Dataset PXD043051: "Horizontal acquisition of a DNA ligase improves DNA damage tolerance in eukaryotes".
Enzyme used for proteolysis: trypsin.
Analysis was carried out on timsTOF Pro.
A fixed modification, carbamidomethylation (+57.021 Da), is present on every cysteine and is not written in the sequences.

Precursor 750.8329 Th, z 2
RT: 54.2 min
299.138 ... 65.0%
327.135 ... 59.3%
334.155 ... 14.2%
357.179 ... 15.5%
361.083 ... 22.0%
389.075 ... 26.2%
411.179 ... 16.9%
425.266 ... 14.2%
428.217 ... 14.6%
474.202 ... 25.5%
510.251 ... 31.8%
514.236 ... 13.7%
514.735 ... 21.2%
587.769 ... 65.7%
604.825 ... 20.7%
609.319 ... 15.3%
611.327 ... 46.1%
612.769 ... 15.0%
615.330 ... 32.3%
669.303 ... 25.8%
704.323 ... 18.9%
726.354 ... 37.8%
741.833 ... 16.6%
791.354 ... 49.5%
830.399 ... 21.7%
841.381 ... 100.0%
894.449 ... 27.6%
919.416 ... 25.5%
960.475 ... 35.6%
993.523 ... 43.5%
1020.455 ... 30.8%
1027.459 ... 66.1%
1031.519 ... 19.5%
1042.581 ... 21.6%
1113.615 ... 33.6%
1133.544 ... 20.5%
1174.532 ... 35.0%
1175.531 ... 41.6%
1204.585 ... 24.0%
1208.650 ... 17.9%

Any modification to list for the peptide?
No, there is none to report.

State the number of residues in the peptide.
The peptide has 11 residues.

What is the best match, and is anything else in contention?
YYFWDDGEHLR
Certainty: 99%
Competing matches: none close

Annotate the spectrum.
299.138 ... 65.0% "a(2)"
327.135 ... 59.3% "b(2)"
334.155 ... 14.2% "int(FW)"
357.179 ... 15.5% "?"
361.083 ... 22.0% "?"
389.075 ... 26.2% "?"
411.179 ... 16.9% "?"
425.266 ... 14.2% "y(3)"
428.217 ... 14.6% "?"
474.202 ... 25.5% "b(3)"
510.251 ... 31.8% "?"
514.236 ... 13.7% "y(8) 2+"
514.735 ... 21.2% "?"
587.769 ... 65.7% "y(9) 2+"
604.825 ... 20.7% "?"
609.319 ... 15.3% "?"
611.327 ... 46.1% "y(5)"
612.769 ... 15.0% "?"
615.330 ... 32.3% "?"
669.303 ... 25.8% "y(10) 2+"
704.323 ... 18.9% "?"
726.354 ... 37.8% "y(6)"
741.833 ... 16.6% "p-H2O 2+"
791.354 ... 49.5% "?"
830.399 ... 21.7% "?"
841.381 ... 100.0% "y(7)"
894.449 ... 27.6% "?"
919.416 ... 25.5% "?"
960.475 ... 35.6% "?"
993.523 ... 43.5% "?"
1020.455 ... 30.8% "?"
1027.459 ... 66.1% "y(8)"
1031.519 ... 19.5% "?"
1042.581 ... 21.6% "?"
1113.615 ... 33.6% "?"
1133.544 ... 20.5% "?"
1174.532 ... 35.0% "y(9)"
1175.531 ... 41.6% "y(9) 13C"
1204.585 ... 24.0% "?"
1208.650 ... 17.9% "?"

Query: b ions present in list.
b2 and b3.

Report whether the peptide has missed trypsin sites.
There are none.

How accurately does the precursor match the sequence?
Theoretical m/z 750.8308; mass error +2.8 ppm.